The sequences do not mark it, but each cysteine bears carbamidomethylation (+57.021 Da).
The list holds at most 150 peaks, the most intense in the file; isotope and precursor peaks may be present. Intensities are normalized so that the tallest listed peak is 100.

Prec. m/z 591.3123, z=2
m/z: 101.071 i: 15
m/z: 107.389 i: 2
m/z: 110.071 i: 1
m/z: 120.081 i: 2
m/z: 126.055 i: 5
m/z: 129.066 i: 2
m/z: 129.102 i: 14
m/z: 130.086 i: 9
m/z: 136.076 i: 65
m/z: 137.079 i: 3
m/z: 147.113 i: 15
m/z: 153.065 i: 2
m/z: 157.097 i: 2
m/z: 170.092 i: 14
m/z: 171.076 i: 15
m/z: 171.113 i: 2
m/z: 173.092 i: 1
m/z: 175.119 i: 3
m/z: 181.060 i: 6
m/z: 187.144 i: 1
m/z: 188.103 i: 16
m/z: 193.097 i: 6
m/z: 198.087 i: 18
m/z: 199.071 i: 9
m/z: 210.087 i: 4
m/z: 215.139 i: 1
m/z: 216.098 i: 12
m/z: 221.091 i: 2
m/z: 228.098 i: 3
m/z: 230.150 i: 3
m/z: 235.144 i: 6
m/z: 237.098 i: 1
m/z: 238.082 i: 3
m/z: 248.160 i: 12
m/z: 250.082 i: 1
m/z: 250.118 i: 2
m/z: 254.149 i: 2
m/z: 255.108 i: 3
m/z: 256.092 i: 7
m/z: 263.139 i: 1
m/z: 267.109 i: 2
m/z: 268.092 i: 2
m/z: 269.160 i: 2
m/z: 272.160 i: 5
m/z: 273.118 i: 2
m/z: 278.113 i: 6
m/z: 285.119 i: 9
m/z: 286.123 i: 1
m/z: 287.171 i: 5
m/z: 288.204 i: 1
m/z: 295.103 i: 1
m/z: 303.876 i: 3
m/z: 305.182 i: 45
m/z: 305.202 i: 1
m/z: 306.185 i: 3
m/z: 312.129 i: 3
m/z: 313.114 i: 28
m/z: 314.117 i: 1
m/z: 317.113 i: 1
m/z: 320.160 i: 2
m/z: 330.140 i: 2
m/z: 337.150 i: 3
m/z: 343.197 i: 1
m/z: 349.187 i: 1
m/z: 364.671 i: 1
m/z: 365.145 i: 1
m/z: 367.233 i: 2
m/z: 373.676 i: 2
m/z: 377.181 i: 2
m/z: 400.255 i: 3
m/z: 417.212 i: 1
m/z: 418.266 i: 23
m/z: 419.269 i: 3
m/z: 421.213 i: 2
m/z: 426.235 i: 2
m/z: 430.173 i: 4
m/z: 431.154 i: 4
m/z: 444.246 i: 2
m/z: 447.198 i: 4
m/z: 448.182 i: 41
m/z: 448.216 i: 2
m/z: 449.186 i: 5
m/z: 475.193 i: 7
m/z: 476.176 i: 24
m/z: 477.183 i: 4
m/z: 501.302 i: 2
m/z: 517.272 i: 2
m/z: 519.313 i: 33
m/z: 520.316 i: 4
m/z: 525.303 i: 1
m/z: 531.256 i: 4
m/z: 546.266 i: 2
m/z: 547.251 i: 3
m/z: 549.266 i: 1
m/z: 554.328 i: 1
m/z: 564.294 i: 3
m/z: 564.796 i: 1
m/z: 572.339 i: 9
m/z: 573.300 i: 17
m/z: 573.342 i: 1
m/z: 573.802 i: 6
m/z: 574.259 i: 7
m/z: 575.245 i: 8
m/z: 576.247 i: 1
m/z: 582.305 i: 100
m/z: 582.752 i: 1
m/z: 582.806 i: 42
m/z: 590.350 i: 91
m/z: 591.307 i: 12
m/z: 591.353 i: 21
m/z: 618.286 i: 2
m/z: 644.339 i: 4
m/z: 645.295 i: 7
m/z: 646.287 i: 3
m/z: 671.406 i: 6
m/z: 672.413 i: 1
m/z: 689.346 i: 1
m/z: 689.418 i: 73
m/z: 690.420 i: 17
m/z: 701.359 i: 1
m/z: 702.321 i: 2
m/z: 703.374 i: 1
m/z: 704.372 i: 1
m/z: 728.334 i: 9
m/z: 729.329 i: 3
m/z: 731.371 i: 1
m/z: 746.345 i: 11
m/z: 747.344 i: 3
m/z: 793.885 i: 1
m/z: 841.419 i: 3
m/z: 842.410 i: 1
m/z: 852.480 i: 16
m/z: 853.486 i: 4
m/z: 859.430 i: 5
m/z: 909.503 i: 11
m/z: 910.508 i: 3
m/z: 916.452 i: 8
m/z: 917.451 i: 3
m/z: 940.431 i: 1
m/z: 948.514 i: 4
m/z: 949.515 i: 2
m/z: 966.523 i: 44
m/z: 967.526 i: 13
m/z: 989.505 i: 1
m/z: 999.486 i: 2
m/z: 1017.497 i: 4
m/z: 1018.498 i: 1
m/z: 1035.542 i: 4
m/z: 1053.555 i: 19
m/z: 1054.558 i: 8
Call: QSGGYVATIGTK
Estimated confidence: 99%
PTMs: none
Molecular formula: C51H84N14O18
Share of listed intensity explained: 72%
Bonds covered: 10 of 11
Species: Homo sapiens
Precursor neutral mass: 1180.610 Da
What each peak is: 101.071 a1 | 129.102 y1-H2O | 130.086 y1-NH3 | 136.076 imm(Y) | 137.079 imm(Y) iso1 | 147.113 y1 | 171.113 int. VA | 173.092 int. AT | 187.144 int. TI-CO | 188.103 a2 | 193.097 int. GY-CO | 198.087 b2-H2O | 199.071 b2-NH3 | 215.139 int. TI | 216.098 b2 | 221.091 int. GY | 230.150 y2-H2O | 235.144 int. YV-CO | 248.160 y2 | 254.149 int. VAT-H2O | 255.108 b3-H2O | 256.092 b3-NH3 | 263.139 int. YV | 272.160 int. VAT | 273.118 b3 | 278.113 int. GGY | 287.171 y3-H2O | 305.182 y3 | 306.185 y3 iso1 | 312.129 b4-H2O | 313.114 b4-NH3 | 314.117 b4-NH3 iso1 | 320.160 int. GYV | 330.140 b4 | 343.197 int. ATIG | 365.145 int. SGGY | 377.181 int. GGYV | 400.255 y4-H2O | 418.266 y4 | 419.269 y4 iso1 | 475.193 b5-H2O | 476.176 b5-NH3 | 477.183 b5-NH3 iso1 | 501.302 y5-H2O | 519.313 y5 | 520.316 y5 iso1 | 572.339 y6-H2O | 573.342 y6-H2O iso1 | 574.259 b6-H2O | 575.245 b6-NH3 | 576.247 b6-NH3 iso1 | 582.305 precursor-H2O++ | 582.806 precursor-H2O++ iso1 | 591.307 precursor++ | 645.295 b7-H2O | 646.287 b7-NH3 | 671.406 y7-H2O | 672.413 y7-H2O iso1 | 689.418 y7 | 690.420 y7 iso1 | 746.345 b8-H2O | 747.344 b8-H2O iso1 | 852.480 y8 | 853.486 y8 iso1 | 859.430 b9-H2O | 909.503 y9 | 910.508 y9 iso1 | 916.452 b10-H2O | 917.451 b10-H2O iso1 | 948.514 y10-H2O | 949.515 y10-H2O iso1 | 966.523 y10 | 967.526 y10 iso1 | 1017.497 b11-H2O | 1018.498 b11-H2O iso1 | 1035.542 y11-H2O | 1053.555 y11 | 1054.558 y11 iso1

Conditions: The sample material stems from Homo sapiens. Conditions of this sample: material: right atrium biopsy; clinical group: mitral valve regurgitation; fraction: 6. Peptides were generated by digestion with trypsin. Instrument: Q Exactive, HCD.